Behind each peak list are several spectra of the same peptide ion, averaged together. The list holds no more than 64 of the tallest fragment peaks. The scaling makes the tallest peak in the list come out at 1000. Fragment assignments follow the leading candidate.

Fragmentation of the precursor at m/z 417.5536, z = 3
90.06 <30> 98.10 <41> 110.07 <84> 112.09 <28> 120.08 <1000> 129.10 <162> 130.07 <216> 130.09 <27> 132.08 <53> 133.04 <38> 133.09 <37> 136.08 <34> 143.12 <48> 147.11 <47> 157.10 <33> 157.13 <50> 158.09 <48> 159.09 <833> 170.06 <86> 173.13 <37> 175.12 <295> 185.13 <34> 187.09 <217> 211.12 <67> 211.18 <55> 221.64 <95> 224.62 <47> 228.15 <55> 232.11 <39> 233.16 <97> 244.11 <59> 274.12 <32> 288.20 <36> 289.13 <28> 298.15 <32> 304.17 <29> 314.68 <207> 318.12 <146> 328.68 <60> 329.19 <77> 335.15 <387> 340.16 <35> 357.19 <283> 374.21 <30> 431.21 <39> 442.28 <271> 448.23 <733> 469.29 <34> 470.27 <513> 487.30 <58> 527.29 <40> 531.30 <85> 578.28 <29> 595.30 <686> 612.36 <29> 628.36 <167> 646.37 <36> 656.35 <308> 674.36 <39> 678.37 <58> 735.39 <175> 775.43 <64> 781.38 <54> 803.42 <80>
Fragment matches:
175.12	y1+ +R
335.15	y2+ +C[Carbamidomethyl]
448.23	y3+ +L
224.62	y3++
595.30	y4+ +F
298.15	y4++
781.38	y5+ +W
228.15	b2+ +AR
357.19	b3+ +E
470.27	b4+ +I
656.35	b5+ +W
328.68	b5++
803.42	b6+ +F
158.09	y1-NH3+
318.12	y2-NH3+
431.21	y3-NH3+
578.28	y4-NH3+
211.12	b2-NH3+
340.16	b3-NH3+
329.19	a3+
442.28	a4+
628.36	a5+
775.43	a6+
274.12	internal LC[Carbamidomethyl]
112.09	imm. R-NH3
120.08	imm. F
133.04	imm. C(cam)
159.09	imm. W
Call: AREIWFLC[Carbamidomethyl]R
How sure: 99%
Alternative assignments: none
Mods: carbamidomethylation on C8
Molecular formula: C57H87N17O13S
Monoisotopic mass: 1249.6390 Da
Intensity explained: 72%
From protein: 1,4-dihydroxy-2-naphthoyl-CoA synthase (menB, P0ABU0)
Organism: Escherichia coli

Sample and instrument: In terms of species, the sample is from Escherichia coli. Fragmentation method: HCD.